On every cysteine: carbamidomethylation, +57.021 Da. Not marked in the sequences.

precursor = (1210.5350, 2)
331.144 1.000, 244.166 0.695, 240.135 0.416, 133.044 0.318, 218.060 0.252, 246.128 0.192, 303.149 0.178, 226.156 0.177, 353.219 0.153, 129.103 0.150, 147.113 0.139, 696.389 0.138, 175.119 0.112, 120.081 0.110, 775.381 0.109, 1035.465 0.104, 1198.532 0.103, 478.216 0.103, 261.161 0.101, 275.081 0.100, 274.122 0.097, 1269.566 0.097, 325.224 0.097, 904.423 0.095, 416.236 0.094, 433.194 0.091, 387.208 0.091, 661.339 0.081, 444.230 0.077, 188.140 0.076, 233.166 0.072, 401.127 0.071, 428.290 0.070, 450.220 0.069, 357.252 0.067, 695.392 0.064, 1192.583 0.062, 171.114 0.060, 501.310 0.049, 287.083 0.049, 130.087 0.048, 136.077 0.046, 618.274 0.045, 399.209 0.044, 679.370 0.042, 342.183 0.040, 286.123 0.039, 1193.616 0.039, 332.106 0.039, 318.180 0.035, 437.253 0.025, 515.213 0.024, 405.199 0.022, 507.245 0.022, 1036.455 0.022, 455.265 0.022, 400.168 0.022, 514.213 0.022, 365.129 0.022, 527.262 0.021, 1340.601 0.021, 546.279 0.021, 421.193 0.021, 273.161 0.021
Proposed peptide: IGCIFGTGCNAAYMENCGSIPK
Probability: 0.99
Other contenders: -
Chemical formula: C101H158N28O33S4 | Mass error: +5.2 ppm | Share of listed intensity explained: 70% | Bonds covered: 14 of 21 | From protein: Phosphotransferase (emp-1, V5IP98) | Protein's organism: Neurospora crassa | Precursor neutral mass: 2419.055 Da | Residues whose order the peaks leave open: I1-G2, F5-N10, G18-S19
Fragment matches: 120.08 immonium F, 129.10 y1-H2O, 130.09 y1-NH3, 133.04 immonium C(cam), 136.08 immonium Y, 147.11 y1, 171.11 b2, 218.06 internal-GC, 226.16 y2-H2O, 233.17 internal-IF-CO, 244.17 y2, 246.13 internal-CI-CO, 261.16 internal-IF, 274.12 internal-CI, 275.08 internal-CN, 303.15 a3, 318.18 internal-IFG, 331.14 b3, 332.11 internal-GCN, 357.25 y3, 416.24 a4, 421.19 internal-CIF, 444.23 b4, 478.22 internal-GCIF, 501.31 y5, 661.34 y6, 775.38 y7, 904.42 y8, 1035.47 y9, 1036.46 y19-H2O^2, 1198.53 y10, 1269.57 y11, 1340.60 y12

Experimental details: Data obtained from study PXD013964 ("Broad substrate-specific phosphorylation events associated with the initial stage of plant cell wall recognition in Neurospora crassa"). Species of origin: Neurospora crassa. Sample conditions: strain: FGSC 2489; genotype: wild type; medium: Vogel's salts, pre-grown on 2% sucrose; treatment: D-xylose; dose: 2 mM; time: 2 minute. The sample was digested using trypsin. Mass spectrometer used: Q Exactive.